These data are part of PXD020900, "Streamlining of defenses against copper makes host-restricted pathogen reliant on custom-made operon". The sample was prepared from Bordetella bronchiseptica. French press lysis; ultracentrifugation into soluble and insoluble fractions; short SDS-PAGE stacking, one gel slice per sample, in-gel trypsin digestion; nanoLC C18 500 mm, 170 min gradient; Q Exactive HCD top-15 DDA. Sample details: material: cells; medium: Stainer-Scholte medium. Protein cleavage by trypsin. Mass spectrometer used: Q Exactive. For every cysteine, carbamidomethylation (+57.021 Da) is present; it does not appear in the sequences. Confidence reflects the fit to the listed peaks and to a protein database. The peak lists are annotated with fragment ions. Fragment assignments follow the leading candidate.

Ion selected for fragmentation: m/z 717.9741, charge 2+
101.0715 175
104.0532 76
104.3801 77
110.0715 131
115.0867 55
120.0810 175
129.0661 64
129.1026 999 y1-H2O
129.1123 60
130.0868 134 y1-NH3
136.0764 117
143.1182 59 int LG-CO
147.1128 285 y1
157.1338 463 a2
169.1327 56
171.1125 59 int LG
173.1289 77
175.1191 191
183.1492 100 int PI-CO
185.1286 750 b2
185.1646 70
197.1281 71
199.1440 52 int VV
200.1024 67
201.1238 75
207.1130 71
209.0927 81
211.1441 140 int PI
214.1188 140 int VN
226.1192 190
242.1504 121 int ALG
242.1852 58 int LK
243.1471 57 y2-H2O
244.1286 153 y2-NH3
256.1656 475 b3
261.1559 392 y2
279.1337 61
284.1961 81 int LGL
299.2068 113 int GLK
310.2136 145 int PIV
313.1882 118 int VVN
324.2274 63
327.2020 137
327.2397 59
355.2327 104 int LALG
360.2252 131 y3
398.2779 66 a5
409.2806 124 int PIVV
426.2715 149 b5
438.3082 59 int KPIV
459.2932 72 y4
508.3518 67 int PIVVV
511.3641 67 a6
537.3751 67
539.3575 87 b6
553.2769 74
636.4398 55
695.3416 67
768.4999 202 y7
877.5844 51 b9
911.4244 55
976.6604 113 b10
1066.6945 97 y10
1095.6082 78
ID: ALALGLKPIVVVNK
P(correct): 0.99
Modifications: none; Elemental formula: C68H123N17O16; Monoisotopic mass: 1433.9334 Da; Precursor mass error: +0.2 ppm; Explained intensity: 71%; Organism: Bordetella bronchiseptica; Order taken from the database: A1-L2, P8-I9